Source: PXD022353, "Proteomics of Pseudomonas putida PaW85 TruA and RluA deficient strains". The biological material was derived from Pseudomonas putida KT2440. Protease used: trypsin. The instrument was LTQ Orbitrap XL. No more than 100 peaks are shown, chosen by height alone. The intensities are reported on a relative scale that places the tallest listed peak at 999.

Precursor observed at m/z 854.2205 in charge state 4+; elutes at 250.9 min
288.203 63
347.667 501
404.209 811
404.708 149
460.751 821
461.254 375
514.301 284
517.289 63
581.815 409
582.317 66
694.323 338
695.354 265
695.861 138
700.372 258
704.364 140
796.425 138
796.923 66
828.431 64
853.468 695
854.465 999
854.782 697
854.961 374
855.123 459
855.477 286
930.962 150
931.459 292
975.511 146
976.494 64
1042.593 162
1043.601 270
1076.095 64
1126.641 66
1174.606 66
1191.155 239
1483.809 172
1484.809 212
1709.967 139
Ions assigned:
y2 288.203
b6²⁺ 347.667
b7²⁺ 404.209
b7²⁺ M+1 404.708
b8²⁺ 460.751
b8²⁺ M+1 461.254
y4 514.301
b9²⁺ 517.289
b10²⁺ 581.815
b10²⁺ M+1 582.317
b6 694.323
b13-H2O²⁺ 695.354
b13-H2O²⁺ M+1 695.861
y5 700.372
b13²⁺ 704.364
b15²⁺ 796.425
b15²⁺ M+1 796.923
y6 828.431
y7 975.511
y9 1174.606
y12 1483.809
y12 M+1 1484.809
Possible sequences:
* RGDLDHILIETSGLALPKPLVQAFQWPEIR with an M+1 precursor [more likely than not]